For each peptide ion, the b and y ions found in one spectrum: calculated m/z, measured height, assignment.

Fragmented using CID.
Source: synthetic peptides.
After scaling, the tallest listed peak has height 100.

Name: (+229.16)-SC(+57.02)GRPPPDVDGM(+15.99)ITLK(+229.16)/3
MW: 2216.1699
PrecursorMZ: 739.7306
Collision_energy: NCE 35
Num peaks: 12
376.276 10 y1
489.360 5 y2
548.774 100 b8++
590.407 15 y3
655.822 55 b10++
690.355 10 b4
703.492 10 y4
757.850 5 b12++
764.418 10 y12++
814.392 5 b13++
907.548 20 y6
1121.644 20 y8

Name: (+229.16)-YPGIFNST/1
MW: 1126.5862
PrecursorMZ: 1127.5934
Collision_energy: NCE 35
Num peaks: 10
393.234 16 b1
468.209 1 y4
490.286 2 b2
547.308 9 b3
581.293 2 y5
660.392 23 b4
735.367 100 y7
807.460 21 b5
921.503 22 b6
1008.535 32 b7

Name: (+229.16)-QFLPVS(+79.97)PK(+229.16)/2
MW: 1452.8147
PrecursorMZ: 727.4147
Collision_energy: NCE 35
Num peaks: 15
358.229 5 b1
376.276 23 y1
473.328 100 y2
475.270 2 y6++
505.297 13 b2
618.381 46 b3
640.327 7 y3
715.434 3 b4
739.395 9 y4
814.502 4 b5
836.448 13 y5
949.532 3 y6
981.501 3 b6
1078.554 3 b7
1096.600 4 y7

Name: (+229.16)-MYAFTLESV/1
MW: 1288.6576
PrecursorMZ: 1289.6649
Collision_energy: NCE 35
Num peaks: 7
524.274 12 b2
595.311 20 b3
742.380 29 b4
843.427 38 b5
956.511 35 b6
1085.554 100 b7
1172.586 48 b8

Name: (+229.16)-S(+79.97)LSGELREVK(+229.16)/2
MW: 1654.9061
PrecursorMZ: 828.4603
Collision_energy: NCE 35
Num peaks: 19
376.276 100 y1
397.169 5 b1
475.344 12 y2
530.322 3 y7++
597.285 2 b3
604.387 12 y3
630.380 10 y9++
640.826 3 b9++
654.306 2 b4
760.488 5 y4
783.349 16 b5
873.572 17 y5
1002.615 2 y6
1052.534 3 b7
1059.636 8 y7
1146.668 6 y8
1181.577 2 b8
1259.752 7 y9
1280.645 7 b9